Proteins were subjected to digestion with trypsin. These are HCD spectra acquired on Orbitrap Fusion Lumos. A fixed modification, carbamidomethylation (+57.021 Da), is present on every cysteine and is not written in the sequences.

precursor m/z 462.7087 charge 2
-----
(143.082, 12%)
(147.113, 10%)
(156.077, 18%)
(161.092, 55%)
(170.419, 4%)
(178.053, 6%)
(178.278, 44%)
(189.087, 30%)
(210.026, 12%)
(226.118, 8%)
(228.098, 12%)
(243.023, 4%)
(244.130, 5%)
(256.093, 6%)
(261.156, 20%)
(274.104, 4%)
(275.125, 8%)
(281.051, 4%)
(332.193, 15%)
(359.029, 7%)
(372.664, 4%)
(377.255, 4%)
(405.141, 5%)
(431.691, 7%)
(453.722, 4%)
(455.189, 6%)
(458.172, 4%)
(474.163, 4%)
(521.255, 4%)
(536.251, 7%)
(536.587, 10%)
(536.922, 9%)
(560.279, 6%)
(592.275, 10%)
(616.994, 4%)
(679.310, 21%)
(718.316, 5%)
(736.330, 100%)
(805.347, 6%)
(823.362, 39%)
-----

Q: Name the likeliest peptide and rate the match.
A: TSGSEMANK (prob. 99%)

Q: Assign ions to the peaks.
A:
- y1, 147.11
- a2, 161.09
- b2, 189.09
- b3-18, 228.10
- y2-17, 244.13
- int(GSE-18), 256.09
- y2, 261.16
- int(GSE), 274.10
- y3, 332.19
- int(GSEM), 405.14
- y5, 592.28
- y6, 679.31
- y7-18, 718.32
- y7, 736.33
- y8-18, 805.35
- y8, 823.36

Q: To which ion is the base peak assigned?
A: For m/z 736.330, the assignment is y7: the last 7 residues (GSEMANK), charge 1+.